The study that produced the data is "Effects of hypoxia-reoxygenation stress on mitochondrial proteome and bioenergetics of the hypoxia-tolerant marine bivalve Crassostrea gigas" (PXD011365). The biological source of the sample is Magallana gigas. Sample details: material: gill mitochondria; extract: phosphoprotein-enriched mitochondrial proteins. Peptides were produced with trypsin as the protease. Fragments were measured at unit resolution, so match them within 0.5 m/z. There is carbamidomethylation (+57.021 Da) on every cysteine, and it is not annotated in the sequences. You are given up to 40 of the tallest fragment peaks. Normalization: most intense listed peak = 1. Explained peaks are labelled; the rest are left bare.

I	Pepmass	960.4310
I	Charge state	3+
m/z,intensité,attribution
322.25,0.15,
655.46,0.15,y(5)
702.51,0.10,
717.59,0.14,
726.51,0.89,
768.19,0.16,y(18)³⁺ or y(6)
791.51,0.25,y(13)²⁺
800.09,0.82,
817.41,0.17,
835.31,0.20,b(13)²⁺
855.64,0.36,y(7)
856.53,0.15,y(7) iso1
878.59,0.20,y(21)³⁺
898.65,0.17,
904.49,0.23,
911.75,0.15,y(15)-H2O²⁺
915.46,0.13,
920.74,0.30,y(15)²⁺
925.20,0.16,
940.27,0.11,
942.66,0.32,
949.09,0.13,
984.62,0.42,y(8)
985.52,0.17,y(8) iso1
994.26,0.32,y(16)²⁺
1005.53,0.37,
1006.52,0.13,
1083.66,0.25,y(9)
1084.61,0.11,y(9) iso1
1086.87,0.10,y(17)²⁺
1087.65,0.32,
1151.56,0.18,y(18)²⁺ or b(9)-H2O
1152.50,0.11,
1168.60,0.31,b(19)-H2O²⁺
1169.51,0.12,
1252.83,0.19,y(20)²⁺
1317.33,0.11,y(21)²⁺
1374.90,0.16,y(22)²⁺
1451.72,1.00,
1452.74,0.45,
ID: MDESDEWFEEKQNQVESLETHLR, 0.99
Chemical formula: C122H183N33O46S
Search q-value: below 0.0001